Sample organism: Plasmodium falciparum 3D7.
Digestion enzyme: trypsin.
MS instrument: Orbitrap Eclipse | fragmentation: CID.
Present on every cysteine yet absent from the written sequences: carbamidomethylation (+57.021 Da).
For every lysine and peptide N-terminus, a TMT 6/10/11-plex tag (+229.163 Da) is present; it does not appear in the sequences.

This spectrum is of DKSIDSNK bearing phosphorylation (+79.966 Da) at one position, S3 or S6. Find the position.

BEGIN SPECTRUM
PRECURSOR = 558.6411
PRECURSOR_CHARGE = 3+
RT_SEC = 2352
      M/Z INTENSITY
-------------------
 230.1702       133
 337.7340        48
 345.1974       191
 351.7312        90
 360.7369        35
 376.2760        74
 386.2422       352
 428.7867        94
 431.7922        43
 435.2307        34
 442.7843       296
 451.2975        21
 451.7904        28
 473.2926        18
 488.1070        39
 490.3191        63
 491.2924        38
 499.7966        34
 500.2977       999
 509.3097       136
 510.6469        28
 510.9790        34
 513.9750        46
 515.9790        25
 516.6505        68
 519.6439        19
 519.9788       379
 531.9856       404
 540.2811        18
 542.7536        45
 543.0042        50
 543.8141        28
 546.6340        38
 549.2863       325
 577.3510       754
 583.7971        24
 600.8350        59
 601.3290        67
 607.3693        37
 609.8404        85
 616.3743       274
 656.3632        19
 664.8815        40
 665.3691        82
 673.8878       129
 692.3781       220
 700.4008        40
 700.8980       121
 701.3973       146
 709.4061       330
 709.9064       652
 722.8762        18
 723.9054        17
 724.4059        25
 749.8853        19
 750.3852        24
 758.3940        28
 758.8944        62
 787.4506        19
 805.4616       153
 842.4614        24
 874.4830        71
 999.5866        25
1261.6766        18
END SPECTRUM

The evidence from b5++ at 549.2863, y3 at 577.3510 and y4 at 692.3781 fits S3 and not S6. site: S3 | peptide: DKS[+79.9663]IDSNK.

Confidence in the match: 0.99
Peak assignments: {"y1": 376.2760, "y2": 490.3191, "y3": 577.3510, "y4": 692.3781, "y5": 805.4616, "y7++": 665.3691, "b1": 345.1974, "b2++": 351.7312, "b3++": 435.2307, "b5++": 549.2863, "y2-NH3": 473.2926, "y5-H2O": 787.4506, "y6-H3PO4": 874.4830, "y7-H3PO4++": 616.3743, "y7-H2O++": 656.3632, "b3-H3PO4++": 386.2422, "b4-H3PO4++": 442.7843, "b5-H3PO4": 999.5866, "b5-H3PO4++": 500.2977, "b5-H2O++": 540.2811, "b6-H3PO4++": 543.8141, "b6-H2O++": 583.7971, "b7-H3PO4++": 600.8350, "whole tag": 230.1702}